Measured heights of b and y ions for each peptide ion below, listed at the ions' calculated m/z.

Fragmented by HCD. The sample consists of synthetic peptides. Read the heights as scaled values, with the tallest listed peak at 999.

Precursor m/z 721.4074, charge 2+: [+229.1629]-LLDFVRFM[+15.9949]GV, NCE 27
322.143 50 y3
343.254 350 b1
456.338 180 b2
469.212 50 y4
487.305 230 b6^2
560.839 40 b7^2
571.365 999 b3
634.357 150 b8^2
662.868 70 b9^2
718.434 100 b4
724.381 40 y6
817.502 130 b5
871.449 559 y7
986.476 120 y8
1099.560 150 y9

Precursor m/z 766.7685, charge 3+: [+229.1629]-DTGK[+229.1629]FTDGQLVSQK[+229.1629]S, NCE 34
345.197 333 b1
430.766 62 b4^2
446.245 49 b2
463.308 185 y2
503.266 25 b3
504.300 74 b5^2
554.824 74 b6^2
591.366 136 y3
612.337 999 b7^2
640.848 123 b8^2
678.398 518 y4
704.877 567 b9^2
761.419 506 b10^2
777.467 234 y5
810.953 173 b11^2
854.470 49 b12^2
860.524 37 b4
890.551 99 y6
918.499 62 b13^2
927.030 37 y13^2
977.554 86 y14^2
1075.631 247 y8
1190.658 25 y9
1223.667 37 b7
1291.706 25 y10
1438.774 25 y11
1521.831 25 b10
1620.900 25 b11

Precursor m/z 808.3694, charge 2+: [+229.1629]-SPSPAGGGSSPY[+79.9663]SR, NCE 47
175.119 609 y1
262.151 110 y2
317.202 999 b1
414.255 50 b2
501.287 440 b3
602.233 410 y4
669.377 120 b5
689.265 160 y5
726.398 90 b6
776.297 80 y6
783.420 60 b7
833.319 70 y7
840.441 90 b8
890.340 110 y8
927.473 80 b9
947.362 220 y9
1014.505 50 b10
1018.399 170 y10
1115.452 140 y11
1299.536 80 y13

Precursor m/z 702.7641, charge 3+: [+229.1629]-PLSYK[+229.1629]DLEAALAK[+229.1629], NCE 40
327.223 20 b1
376.276 639 y1
440.307 240 b2
447.313 450 y2
524.334 80 b5^2
527.339 180 b3
560.397 270 y3
581.847 859 b6^2
631.434 310 y4
638.389 150 b7^2
690.402 90 b4
702.471 999 y5
702.911 619 b8^2
708.945 70 y9^2
738.429 420 b9^2
773.948 410 b10^2
790.477 100 y10^2
830.490 200 b11^2
831.514 210 y6
833.993 170 y11^2
866.008 60 b12^2
890.535 100 y12^2
944.598 320 y7
1047.660 30 b5
1059.625 140 y8
1162.687 90 b6
1275.771 20 b7
1404.814 50 b8
1475.851 50 b9
1546.888 30 b10

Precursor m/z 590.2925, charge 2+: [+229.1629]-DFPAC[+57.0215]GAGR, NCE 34
175.119 340 y1
232.140 40 y2
303.178 30 y3
344.663 20 y7^2
345.197 999 b1
360.199 100 y4
418.198 10 y8^2
492.266 539 b2
520.230 50 y5
589.318 90 b3
591.267 130 y6
660.355 310 b4
688.320 619 y7
820.386 130 b5
835.388 919 y8
877.408 190 b6
948.445 140 b7
1005.466 130 b8

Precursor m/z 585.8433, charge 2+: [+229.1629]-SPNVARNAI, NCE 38
132.102 60 y1
203.139 80 y2
317.202 999 b1
414.255 50 b2
427.756 480 b6^2
473.283 60 y4
484.777 230 b7^2
520.296 210 b8^2
528.298 490 b3
544.320 110 y5
627.366 509 b4
643.389 70 y6
698.403 300 b5
757.432 60 y7
854.484 789 y8

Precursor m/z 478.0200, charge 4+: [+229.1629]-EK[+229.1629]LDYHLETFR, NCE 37
175.119 70 y1
322.187 20 y2
358.739 20 b2^2
401.714 80 y6^2
415.281 20 b3^2
415.573 20 b6^3
423.235 110 y3
472.794 999 b4^2
483.246 40 y7^2
552.278 250 y4
554.326 330 b5^2
622.856 60 b6^2
665.362 290 y5
802.421 30 y6
944.582 20 b4
1107.645 10 b5

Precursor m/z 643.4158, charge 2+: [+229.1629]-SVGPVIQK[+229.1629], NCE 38
317.202 749 b1
376.276 999 y1
416.271 410 b2
473.292 260 b3
504.334 450 y2
617.418 360 y3
669.413 370 b5
782.497 160 b6
813.540 260 y5
870.561 390 y6
910.556 110 b7
969.629 170 y7

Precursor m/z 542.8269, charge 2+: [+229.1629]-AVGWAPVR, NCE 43
175.119 999 y1
274.187 30 y2
301.207 599 b1
371.240 260 y3
400.276 300 b2
442.277 130 y4
457.297 689 b3
628.357 50 y5
643.377 569 b4
685.378 170 y6
714.414 509 b5
784.446 130 y7
811.466 20 b6

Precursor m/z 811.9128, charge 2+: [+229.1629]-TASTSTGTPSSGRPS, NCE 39
203.103 849 y2
331.218 879 b1
359.204 50 y3
402.255 579 b2
416.225 110 y4
489.287 450 b3
503.257 100 y5
590.335 290 b4
677.367 310 b5
687.342 559 y7
710.865 999 b13^2
759.391 170 b14^2
778.414 220 b6
788.390 110 y8
835.436 370 b7
845.411 260 y9
936.484 769 b8
946.459 170 y10
1033.491 260 y11
1120.568 60 b10
1134.539 230 y12
1207.600 50 b11
1221.571 330 y13
1264.622 60 b12
1292.608 360 y14

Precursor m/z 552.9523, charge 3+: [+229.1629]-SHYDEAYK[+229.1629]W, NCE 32
205.097 60 y1
227.634 80 b2^2
309.166 60 b3^2
317.202 60 b1
363.213 20 y3^2
366.679 999 b4^2
431.201 809 b5^2
454.261 679 b2
466.719 579 b6^2
548.251 20 b7^2
562.355 729 y2
617.324 120 b3
725.418 579 y3
726.880 110 b8^2
732.351 160 b4
796.456 300 y4
861.394 130 b5
925.498 160 y5
932.431 210 b6
1040.525 130 y6
1095.495 20 b7
1203.588 20 y7

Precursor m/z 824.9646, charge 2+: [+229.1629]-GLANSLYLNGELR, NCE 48
175.119 849 y1
287.192 999 b1
288.203 679 y2
400.276 559 b2
417.246 30 y3
471.313 390 b3
474.267 90 y4
585.356 559 b4
588.310 60 y5
672.388 579 b5
701.394 40 y6
785.472 260 b6
864.457 40 y7
948.535 80 b7
977.541 20 y8
1064.573 20 y9
1178.616 10 y10

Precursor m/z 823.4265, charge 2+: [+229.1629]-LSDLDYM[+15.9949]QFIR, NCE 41
175.119 519 y1
288.203 110 y2
343.254 330 b1
430.286 110 b2
435.271 60 y3
545.313 669 b3
563.330 120 y4
658.397 160 b4
773.424 999 b5
873.429 20 y6
936.488 260 b6
1083.523 30 b7